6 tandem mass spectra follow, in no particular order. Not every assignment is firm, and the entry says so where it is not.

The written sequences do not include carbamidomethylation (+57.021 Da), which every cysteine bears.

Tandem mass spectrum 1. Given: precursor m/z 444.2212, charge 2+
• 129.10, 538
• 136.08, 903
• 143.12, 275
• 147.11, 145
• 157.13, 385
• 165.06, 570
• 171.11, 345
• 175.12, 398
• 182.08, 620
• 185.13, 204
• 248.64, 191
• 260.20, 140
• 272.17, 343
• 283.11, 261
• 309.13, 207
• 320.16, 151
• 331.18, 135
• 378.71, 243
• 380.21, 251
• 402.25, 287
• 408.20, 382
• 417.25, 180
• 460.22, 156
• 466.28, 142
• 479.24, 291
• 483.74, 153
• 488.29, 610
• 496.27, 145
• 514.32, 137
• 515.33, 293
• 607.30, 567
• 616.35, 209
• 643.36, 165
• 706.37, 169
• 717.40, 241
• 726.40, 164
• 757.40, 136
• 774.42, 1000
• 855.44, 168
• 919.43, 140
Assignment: GGGHVAQVY - confident
Molecular formula: C39H58N12O12
Calculated monoisotopic mass: 886.4297 Da
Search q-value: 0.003
Protein match: Small ribosomal subunit protein uS9 (LOC113500369, A0A7E5W8Z9)
Precursor neutral mass: 886.428 Da
Cleavage: one end was not made by the enzyme
Identified fragments: 136.08 -> imm. Y; 182.08 -> y1; 607.30 -> b7; 408.20 -> b5; 479.24 -> b6; 380.21 -> a5; 309.13 -> b4; 706.37 -> b8

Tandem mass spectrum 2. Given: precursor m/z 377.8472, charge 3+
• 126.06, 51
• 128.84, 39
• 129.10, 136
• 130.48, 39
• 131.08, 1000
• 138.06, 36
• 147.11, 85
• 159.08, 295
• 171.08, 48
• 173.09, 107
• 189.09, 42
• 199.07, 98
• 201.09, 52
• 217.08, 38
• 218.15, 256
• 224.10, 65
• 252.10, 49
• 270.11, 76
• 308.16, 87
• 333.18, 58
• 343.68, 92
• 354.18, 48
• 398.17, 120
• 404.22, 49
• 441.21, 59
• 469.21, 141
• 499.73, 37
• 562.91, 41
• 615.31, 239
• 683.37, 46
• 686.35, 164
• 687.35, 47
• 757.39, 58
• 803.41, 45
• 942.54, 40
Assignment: SAESAAGT[Dehydrated]AADAK - fairly confident
Molecular formula: C45H74N14O20
Calculated monoisotopic mass: 1130.5204 Da
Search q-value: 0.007
Protein match: Perilipin-4-like isoform X1 (LOC113502218, A0A7E5WFK9)
Precursor neutral mass: 1130.520 Da
Identified fragments: 131.08 -> a2; 159.08 -> b2; 218.15 -> y2; 615.31 -> y7; 686.35 -> y8; 129.10 -> y1-18; 173.09 -> int(AE-28); 199.07 -> int(ES-18); 343.68 -> y8^2; 308.16 -> y7^2; 147.11 -> y1; 270.11 -> b3-18; 757.39 -> y9; 333.18 -> y3; 201.09 -> int(AE); 404.22 -> y4; 189.09 -> int(ES-28); 217.08 -> int(ES)

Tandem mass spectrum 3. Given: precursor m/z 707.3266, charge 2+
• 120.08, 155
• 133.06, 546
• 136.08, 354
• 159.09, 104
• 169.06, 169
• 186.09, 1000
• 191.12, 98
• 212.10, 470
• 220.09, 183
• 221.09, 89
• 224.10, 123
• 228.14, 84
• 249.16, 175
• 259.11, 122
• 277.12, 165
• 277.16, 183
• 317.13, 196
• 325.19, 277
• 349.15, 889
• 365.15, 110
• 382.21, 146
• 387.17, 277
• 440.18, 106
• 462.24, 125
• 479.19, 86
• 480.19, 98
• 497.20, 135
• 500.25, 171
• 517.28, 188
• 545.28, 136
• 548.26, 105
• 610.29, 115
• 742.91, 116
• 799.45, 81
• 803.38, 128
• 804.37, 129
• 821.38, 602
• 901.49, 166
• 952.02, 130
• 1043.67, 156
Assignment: GQYLMPNIGYGSN - confident
Molecular formula: C62H92N16O20S
Calculated monoisotopic mass: 1412.6395 Da
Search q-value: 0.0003
Protein match: 60S ribosomal protein L32 (LOC113505587, A0A7E5WVI9)
Precursor neutral mass: 1412.639 Da
Cleavage: one end was not made by the enzyme
Identified fragments: 186.09 -> b2; 349.15 -> b3; 821.38 -> y8; 133.06 -> y1; 212.10 -> int(PN); 136.08 -> imm. Y; 325.19 -> int(PNI); 220.09 -> y2; 277.16 -> int(YL); 249.16 -> int(YL-28); 169.06 -> b2-17; 277.12 -> y3; 382.21 -> int(PNIG); 545.28 -> int(PNIGY); 497.20 -> y5; 803.38 -> y8-18; 462.24 -> b4; 259.11 -> y3-18; 610.29 -> y6; 365.15 -> int(GYGS); 440.18 -> y4; 221.09 -> int(GY); 479.19 -> y5-18; 228.14 -> int(NI)

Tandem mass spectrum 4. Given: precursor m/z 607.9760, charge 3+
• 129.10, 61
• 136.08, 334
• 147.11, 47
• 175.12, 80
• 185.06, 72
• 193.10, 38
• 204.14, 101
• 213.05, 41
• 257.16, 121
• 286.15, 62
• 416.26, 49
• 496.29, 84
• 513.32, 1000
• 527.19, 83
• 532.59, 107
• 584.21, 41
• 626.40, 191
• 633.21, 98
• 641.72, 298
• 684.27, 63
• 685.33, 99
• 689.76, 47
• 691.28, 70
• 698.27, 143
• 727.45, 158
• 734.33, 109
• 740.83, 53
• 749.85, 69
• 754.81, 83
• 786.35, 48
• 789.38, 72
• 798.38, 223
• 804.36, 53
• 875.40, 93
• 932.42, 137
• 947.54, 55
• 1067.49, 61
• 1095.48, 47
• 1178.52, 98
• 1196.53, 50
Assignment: STYDHSLAGYTLPLQR - confident
Molecular formula: C81H124N22O26
Calculated monoisotopic mass: 1820.9057 Da
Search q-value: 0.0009
Protein match: Ataxin-2-like protein (LOC113495904, A0A7E5VQT9)
Precursor neutral mass: 1820.906 Da
Cleavage: one end was not made by the enzyme
Identified fragments: 513.32 -> y4; 136.08 -> imm. Y; 626.40 -> y5; 727.45 -> y6; 932.42 -> b9; 257.16 -> y4^2; 1178.52 -> b11-18; 875.40 -> b8; 496.29 -> y4-17; 175.12 -> y1; 691.28 -> b6; 286.15 -> y2-17; 1067.49 -> a10; 947.54 -> y8; 804.36 -> b7; 1196.53 -> b11; 416.26 -> y3; 786.35 -> b7-18; 1095.48 -> b10

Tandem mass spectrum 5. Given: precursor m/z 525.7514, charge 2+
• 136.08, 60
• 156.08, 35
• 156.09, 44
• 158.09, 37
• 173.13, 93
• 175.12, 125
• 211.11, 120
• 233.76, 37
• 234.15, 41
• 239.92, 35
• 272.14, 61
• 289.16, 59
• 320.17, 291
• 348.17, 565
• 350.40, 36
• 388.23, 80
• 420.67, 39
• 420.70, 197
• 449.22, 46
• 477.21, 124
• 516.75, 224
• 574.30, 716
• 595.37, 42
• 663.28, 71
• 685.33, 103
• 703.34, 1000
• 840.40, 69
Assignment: IN[Ammonia-loss]HEGEVNR - leaning
Precursor neutral mass: 1049.488 Da
Identified fragments: 703.34 -> y6; 574.30 -> y5; 348.17 -> b3; 320.17 -> a3; 516.75 -> precursor-18^2; 420.70 -> y7^2; 175.12 -> y1; 477.21 -> b4; 211.11 -> b2; 685.33 -> y6-18; 388.23 -> y3; 663.28 -> b6; 840.40 -> y7; 272.14 -> y2-17; 289.16 -> y2; 158.09 -> y1-17

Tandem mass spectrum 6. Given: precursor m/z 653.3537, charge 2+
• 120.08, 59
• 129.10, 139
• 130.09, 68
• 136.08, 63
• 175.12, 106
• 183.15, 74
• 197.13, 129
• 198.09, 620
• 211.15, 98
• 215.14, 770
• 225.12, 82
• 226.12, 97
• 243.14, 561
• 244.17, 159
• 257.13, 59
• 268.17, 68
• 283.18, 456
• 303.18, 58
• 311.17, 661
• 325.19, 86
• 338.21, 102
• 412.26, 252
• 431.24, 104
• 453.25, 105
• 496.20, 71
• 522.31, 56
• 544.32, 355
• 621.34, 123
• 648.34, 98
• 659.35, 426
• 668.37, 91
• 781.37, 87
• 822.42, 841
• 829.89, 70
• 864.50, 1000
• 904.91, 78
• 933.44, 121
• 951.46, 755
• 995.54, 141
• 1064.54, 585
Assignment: [Carbamyl]-GPLMPVQQPAPK - leaning
Precursor neutral mass: 1304.693 Da
Identified fragments: 864.50 -> y8; 311.17 -> b3; 198.09 -> b2; 283.18 -> a3; 412.26 -> y4; 244.17 -> y2; 995.54 -> y9; 129.10 -> y1-18; 621.34 -> int(PVQQPA); 453.25 -> int(PVQQ); 668.37 -> y6; 325.19 -> int(PVQ); 130.09 -> y1-17

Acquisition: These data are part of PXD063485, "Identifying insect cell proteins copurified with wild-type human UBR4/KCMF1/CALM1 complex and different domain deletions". In terms of species, the sample is from Trichoplusia ni. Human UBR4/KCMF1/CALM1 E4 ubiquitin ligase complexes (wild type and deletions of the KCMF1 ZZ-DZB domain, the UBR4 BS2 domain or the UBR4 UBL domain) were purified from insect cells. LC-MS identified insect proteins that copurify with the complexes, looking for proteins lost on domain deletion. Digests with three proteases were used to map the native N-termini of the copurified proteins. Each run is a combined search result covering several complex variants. Experimental condition: strain: High Five cells; material: purified recombinant human UBR4/KCMF1/CALM1 complex with copurified insect proteins; extract: HisTrap affinity and size-exclusion purification. Proteolysis: trypsin. Spectra were acquired by HCD fragmentation; the instrument was Orbitrap Exploris 480.